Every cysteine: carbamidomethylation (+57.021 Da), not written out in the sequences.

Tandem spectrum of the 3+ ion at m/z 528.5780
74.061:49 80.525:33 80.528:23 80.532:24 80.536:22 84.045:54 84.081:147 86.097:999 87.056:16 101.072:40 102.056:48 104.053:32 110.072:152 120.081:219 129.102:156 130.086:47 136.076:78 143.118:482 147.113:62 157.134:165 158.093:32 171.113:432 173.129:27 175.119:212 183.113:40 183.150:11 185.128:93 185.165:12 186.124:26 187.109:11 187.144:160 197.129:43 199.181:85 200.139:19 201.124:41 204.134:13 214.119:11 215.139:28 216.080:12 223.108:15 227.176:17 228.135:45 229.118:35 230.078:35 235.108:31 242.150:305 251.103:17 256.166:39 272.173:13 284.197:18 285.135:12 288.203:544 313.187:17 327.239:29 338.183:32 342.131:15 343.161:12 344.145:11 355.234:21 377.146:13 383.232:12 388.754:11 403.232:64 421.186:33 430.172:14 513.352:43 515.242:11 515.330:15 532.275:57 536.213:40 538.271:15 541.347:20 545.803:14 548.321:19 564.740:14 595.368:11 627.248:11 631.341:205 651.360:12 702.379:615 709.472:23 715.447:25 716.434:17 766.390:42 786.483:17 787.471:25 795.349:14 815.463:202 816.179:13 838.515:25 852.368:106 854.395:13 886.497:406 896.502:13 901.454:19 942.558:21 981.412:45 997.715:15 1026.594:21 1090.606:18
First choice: ILNDFEGMKDMDR (prob. 99%)
Modifications: none
Precursor mass error: +0.1 ppm
Matched intensity: 28%
Backbone bonds with an ion: 8 of 12
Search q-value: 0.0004
Protein match: Flagellar M-ring protein (fliF, A0A0B7GQF1)
Position in protein: 222-234
Order taken from the database: N3-D4, M8-K9, M11-D12
Marked peaks:
imm(L/I) 86.097
imm(F) 120.081
y1 175.119
imm(K-NH3) 84.081
y7 852.368
a2 199.181
imm(E-H2O) 84.045
imm(E) 102.056
y8 981.412
y4 536.213
y3 421.186
imm(M) 104.053
y1-NH3 158.093
b2 227.176
imm(N) 87.056
y9++ 564.740
y6 795.349
int(NDF) 377.146
int(LND) 343.161
Further peaks fit a co-eluting peptide: AVAIAVEDIR/2 at m/z 528.81, with b2 171.113, b3 242.150, y2 288.203, b4 355.234, y3 403.232, y4 532.275, y5 631.341, y6 702.379, y7 815.463, y8 886.497

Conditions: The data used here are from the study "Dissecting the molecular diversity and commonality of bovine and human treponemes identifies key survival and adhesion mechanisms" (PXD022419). Conditions of this sample: organism: Treponema phagedenis; material: cell pellet. The proteins were cleaved with trypsin. Run on Q Exactive.